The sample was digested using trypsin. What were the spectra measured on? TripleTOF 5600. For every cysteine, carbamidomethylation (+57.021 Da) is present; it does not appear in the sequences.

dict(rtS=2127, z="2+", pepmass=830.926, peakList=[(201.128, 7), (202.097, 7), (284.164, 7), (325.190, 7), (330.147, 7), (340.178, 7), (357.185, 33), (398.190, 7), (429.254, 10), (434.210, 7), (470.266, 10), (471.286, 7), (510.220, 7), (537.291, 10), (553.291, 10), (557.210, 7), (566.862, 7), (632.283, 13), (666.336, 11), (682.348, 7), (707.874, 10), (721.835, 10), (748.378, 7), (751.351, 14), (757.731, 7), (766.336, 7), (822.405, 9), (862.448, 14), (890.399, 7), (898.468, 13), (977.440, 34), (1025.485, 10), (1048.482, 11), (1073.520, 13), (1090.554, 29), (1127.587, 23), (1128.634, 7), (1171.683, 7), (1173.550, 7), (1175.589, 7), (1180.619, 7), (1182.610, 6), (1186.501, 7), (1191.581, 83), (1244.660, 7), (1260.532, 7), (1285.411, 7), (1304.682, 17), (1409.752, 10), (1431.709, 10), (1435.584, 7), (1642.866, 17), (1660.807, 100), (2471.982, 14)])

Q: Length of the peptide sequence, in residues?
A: Its length is 14 residues.

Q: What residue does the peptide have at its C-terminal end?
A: R, arginine.

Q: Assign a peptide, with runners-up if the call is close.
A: DIQITLDNDVLM(ox)VR, very high

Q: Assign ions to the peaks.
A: {"1191.58": "y10", "977.44": "y8", "357.19": "b3", "1090.55": "y9", "1127.59": "b10", "1304.68": "y11", "862.45": "y7", "1073.52": "y9-NH3", "707.87": "y12-H2O(2+)", "470.27": "b4", "553.29": "b5-H2O", "822.41": "prec-NH3(2+)", "748.38": "y6", "201.13": "a2", "1173.55": "y10-H2O"}

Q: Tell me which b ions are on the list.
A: b3, b4 and b10.